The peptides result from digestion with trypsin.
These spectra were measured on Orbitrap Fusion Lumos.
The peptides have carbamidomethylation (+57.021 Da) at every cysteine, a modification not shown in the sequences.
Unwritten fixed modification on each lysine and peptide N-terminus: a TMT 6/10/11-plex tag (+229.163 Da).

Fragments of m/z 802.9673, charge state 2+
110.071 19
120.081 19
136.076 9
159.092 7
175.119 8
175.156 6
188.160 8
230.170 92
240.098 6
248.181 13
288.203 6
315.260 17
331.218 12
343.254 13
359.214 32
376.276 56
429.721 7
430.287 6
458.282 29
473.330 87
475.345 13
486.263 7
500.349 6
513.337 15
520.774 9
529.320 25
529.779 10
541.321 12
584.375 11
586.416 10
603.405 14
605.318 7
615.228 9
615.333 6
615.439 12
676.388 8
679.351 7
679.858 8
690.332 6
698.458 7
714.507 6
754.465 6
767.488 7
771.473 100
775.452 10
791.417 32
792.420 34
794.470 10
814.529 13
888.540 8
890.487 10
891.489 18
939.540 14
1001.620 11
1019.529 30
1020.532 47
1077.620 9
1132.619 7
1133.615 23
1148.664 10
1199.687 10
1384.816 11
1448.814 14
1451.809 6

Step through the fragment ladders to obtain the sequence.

Charge 2+ and m/z 802.9673 put the neutral mass of the precursor at 1603.920 Da.

y ladder, starting at 19.018 for water plus a proton, read from the C-terminus:
y1 376.276: +357.258 = K(+229.16)
y2 473.330: +97.054 = P
y3 586.416: +113.086 = L/I
y5 814.529: +228.113 = a gap, perhaps D + L/I, or E + V, or M + P
Mass difference, last y ion to MH+: 790.40 = an open gap

b ions in order from the N-terminus, measured from a proton (1.007):
b1 359.214: +358.207 = E with the terminal +229.16
b2 458.282: +99.068 = V
b3 529.320: +71.038 = A
b4 676.388: +147.068 = F
b5 791.417: +115.029 = D
b6 890.487: +99.070 = V
b7 1019.529: +129.042 = E
b8 1132.619: +113.090 = L/I
Step from the last b ion to MH+ less water: 454.30 = a gap, perhaps K(+229.16) + P

EVAFDVEIPK matches; calculated mass 1603.923 Da. Note that the steps do not separate L from I.

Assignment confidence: 0.99
Assigned peaks:
ion	m/z
tag ion	230.170
y(2)	473.330
y(1)	376.276
b(1)	359.214
b(5)	791.417
b(7)	1019.529
b(2)	458.282
b(3)	529.320
F immonium	120.081
y(5)	814.529
a(1)	331.218
b(6)	890.487
y(3)	586.416
b(4)	676.388
b(8)	1132.619
a(2)	430.287
Looks chimeric with: IM[+15.9949]DLLGDQVK (2+), giving y(2) 475.345, y(3) 603.405, b(3) 605.318, y(5) 775.452, y(6) 888.540, y(7) 1001.620